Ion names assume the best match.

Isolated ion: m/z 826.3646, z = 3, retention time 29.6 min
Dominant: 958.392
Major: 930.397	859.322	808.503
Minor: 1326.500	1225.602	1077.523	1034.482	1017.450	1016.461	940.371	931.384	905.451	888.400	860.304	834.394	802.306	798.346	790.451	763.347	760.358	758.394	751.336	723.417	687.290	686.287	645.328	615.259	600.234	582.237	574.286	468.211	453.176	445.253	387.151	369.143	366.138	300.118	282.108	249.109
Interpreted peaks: 249.11 = y2+, 282.11 = int. PSD-H2O, 300.12 = int. PSD, 366.14 = b3+, 387.15 = int. PSDS, 453.18 = b4+, 582.24 = b5-H2O+, 600.23 = b5+, 615.26 = int. PSDSVE, 751.34 = y15-H2O++, 760.36 = y15++, 763.35 = y7+, 802.31 = b7+, 834.39 = y8+, 859.32 = b8+, 888.40 = y9-NH3+, 930.40 = a9+, 940.37 = b9-H2O+, 958.39 = b9+, 1016.46 = y10-H2O+, 1017.45 = y10-NH3+, 1034.48 = y10+, 1326.50 = b13-H2O+
Top hit: (+42.01)-ADHSFSDGVPSDSVEAAKNASNTE [very likely, 90%]
Formula: C101H153N29O44; Error: +3.8 ppm; Share of listed intensity explained: 65%; Protein: Nucleosome assembly protein 1-like 4 (NAP1L4, Q99733); Residues: 2-25; Species: Homo sapiens; Order not fixed by the main ion series: A1-H3, S6-D7, P10-V14, E15-A16, K18-N22, T23-E24

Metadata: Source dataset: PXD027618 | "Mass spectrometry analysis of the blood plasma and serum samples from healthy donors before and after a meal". Derived from Homo sapiens. Sample details: material: blood serum; clinical group: healthy; extract: endogenous peptides (below 10 kDa ultrafiltrate, C18 desalted). Protease digestion: not performed. MS/MS acquired on Q Exactive HF.